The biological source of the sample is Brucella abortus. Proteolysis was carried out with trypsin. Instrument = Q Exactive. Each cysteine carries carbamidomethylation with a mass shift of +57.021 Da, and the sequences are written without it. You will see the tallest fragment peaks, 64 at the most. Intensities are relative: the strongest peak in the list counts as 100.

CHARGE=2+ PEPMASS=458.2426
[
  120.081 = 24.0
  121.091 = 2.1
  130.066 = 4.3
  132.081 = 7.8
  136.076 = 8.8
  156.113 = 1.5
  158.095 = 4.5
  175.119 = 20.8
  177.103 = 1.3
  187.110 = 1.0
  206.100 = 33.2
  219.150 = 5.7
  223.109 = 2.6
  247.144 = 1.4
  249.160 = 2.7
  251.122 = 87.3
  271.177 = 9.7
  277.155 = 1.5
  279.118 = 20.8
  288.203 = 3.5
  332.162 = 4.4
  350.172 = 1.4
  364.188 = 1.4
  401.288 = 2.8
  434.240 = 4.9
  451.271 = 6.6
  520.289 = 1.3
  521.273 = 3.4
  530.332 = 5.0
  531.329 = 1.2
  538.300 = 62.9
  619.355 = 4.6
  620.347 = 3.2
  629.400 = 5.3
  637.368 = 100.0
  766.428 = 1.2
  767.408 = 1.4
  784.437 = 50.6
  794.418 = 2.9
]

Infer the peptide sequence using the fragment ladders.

Precursor m/z = 458.2426, charge = 2+, neutral mass = 914.471 Da.

Start at 19.018 (water plus a proton) and follow the y series from the C-terminus:
y1 175.119: +156.101 = R
y2 288.203: +113.084 = L/I
y3 451.271: +163.068 = Y
y4 538.300: +87.029 = S
y5 637.368: +99.068 = V
y6 784.437: +147.069 = F
MH+ minus the last y ion: 131.04 = M

The matched peptide is MFVSYLR, calculated mass 914.468 Da. Caveat: nothing in these steps tells L from I.

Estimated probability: 0.99
Assignments:
y5: 637.368
a2: 251.122
y4: 538.300
y6: 784.437
immonium F: 120.081
y1: 175.119
b2: 279.118
y2-NH3: 271.177
immonium Y: 136.076
y3: 451.271
int FV-CO: 219.150
y3-NH3: 434.240
y5-H2O: 619.355
y1-NH3: 158.095
int VSY-H2O: 332.162
y2: 288.203
y4-NH3: 521.273
y5-NH3: 620.347
int YL-CO: 249.160
int YL: 277.155
int SYL: 364.188
int VSY: 350.172
int FV: 247.144
y6-NH3: 767.408
y4-H2O: 520.289
y6-H2O: 766.428
int VS: 187.110